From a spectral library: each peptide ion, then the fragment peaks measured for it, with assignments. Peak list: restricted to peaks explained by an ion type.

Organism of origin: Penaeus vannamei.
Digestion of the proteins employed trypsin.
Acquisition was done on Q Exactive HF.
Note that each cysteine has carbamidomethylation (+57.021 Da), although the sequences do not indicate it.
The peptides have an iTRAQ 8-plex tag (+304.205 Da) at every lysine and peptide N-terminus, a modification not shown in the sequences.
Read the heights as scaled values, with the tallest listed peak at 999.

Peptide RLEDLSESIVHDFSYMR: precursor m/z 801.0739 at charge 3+
```
- 136.075 / 999 "Imm-Y"
- 955.404 / 232 "y7"
- 617.830 / 230 "b8^2"
- 110.071 / 198 "Imm-H"
- 703.319 / 166 "y5"
- 608.826 / 156 "b8-H2O^2"
- 478.206 / 147 "y7^2"
- 574.315 / 129 "b7^2"
- 1054.473 / 112 "y8"
- 409.734 / 111 "b4^2"
- 175.118 / 76 "y1"
- 665.368 / 61 "b9-H2O^2"
- 1216.646 / 57 "b8-H2O"
- 509.795 / 49 "b6^2"
- 1234.641 / 49 "b8"
- 849.950 / 38 "b12^2"
- 1347.740 / 36 "b9"
- 1446.808 / 35 "b10"
- 527.741 / 33 "y8^2"
- 102.055 / 29 "Imm-E"
- 104.053 / 29 "Imm-M"
```
Reliability: high, 99%

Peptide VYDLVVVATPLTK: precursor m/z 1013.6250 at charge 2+
```
- 404.278 / 999 "b1"
- 682.370 / 762 "b3"
- 894.524 / 744 "b5"
- 451.314 / 692 "y1"
- 762.501 / 683 "y4"
- 795.452 / 550 "b4"
- 993.592 / 506 "b6"
- 136.076 / 461 "Imm-Y"
- 1092.661 / 247 "b7"
- 552.365 / 212 "y2"
- 567.346 / 206 "b2"
- 863.553 / 194 "y5"
- 934.593 / 190 "y6"
- 1132.730 / 183 "y8"
- 1163.693 / 152 "b8"
- 376.283 / 143 "a1"
- 866.527 / 81 "a5"
- 1231.782 / 81 "y9"
```
Reliability: high, 99%

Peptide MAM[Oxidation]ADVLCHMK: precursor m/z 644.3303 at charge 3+
```
- 110.071 / 999 "Imm-H"
- 451.315 / 870 "y1"
- 582.357 / 575 "y2"
- 840.385 / 403 "b5"
- 436.252 / 335 "b1"
- 776.385 / 333 "b5-CH4SO"
- 360.210 / 308 "y3^2"
- 719.416 / 307 "y3"
- 305.209 / 305 "intact tag"
- 133.043 / 273 "Imm-C(cam)"
- 507.290 / 250 "b2"
- 939.456 / 227 "b6"
- 879.438 / 214 "y4"
- 623.000 / 202 "parent-CH4SO^3"
- 875.458 / 197 "b6-CH4SO"
- 440.221 / 172 "y4^2"
- 988.534 / 108 "b7-CH4SO"
- 1052.526 / 107 "b7"
- 654.324 / 84 "b3"
- 992.525 / 81 "y5"
- 496.766 / 79 "y5^2"
- 639.334 / 50 "y8^2"
- 405.141 / 50 "int AM[Oxidation]AD"
- 104.053 / 49 "Imm-M"
- 334.105 / 41 "int M[Oxidation]AD"
- 1212.561 / 41 "b8"
- 408.257 / 40 "a1"
```
Reliability: high, 99%